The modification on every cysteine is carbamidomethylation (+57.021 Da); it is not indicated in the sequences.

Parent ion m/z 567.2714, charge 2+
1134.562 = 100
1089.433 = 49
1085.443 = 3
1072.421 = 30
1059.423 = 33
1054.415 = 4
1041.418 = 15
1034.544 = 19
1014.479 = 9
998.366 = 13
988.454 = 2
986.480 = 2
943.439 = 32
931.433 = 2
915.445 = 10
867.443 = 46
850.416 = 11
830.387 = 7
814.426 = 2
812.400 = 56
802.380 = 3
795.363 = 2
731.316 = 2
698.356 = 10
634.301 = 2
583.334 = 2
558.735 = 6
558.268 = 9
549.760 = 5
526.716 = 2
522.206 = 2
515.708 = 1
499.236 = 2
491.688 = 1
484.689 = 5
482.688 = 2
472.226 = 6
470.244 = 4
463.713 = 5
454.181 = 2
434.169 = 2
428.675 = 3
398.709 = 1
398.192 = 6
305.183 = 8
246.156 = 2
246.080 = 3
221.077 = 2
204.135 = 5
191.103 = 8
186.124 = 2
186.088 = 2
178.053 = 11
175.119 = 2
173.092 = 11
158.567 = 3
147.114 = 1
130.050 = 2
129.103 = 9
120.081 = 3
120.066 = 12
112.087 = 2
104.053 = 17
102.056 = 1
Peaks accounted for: 812.400 is b7 | 943.439 is b8 | 104.053 is imm(M) | 120.066 is y1 | 173.092 is y2-H2O | 915.445 is a8 | 698.356 is b6 | 1014.479 is b9 | 558.268 is prec-H2O++ | 191.103 is y2 | 472.226 is b8++ | 398.192 is b7-NH3++ | 463.713 is b8-NH3++ | 470.244 is b4 | 802.380 is y7-H2O | 931.433 is y8-NH3 | 112.087 is imm(R-NH3) | 986.480 is a9 | 583.334 is b5 | 499.236 is b9-NH3++ | 186.088 is b2 | 795.363 is b7-NH3 | 102.056 is y1-H2O
Plausible peptides:
1. ANQRLDNMAT - firm, 99%
Monoisotopic mass: 1132.5295 Da; Precursor error: -1.1 ppm; Backbone bonds with an ion: 7 of 9; Species: Escherichia coli; Order not shown by the fragments: A1-N2, Q3-R4

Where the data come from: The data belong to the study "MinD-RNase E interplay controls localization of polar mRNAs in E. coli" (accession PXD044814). The biological material was derived from Escherichia coli. Conditions of this sample: strain: chi1488 (minicell-producing); material: minicells (cell poles); extract: anti-GFP pull-down of MS2-GFP-bound RNA, on-bead tryptic digest. For digestion, trypsin was used. Measurements were performed with Q Exactive Plus as the instrument. Fragments with a clear isotope pattern were recalculated as singly charged ions.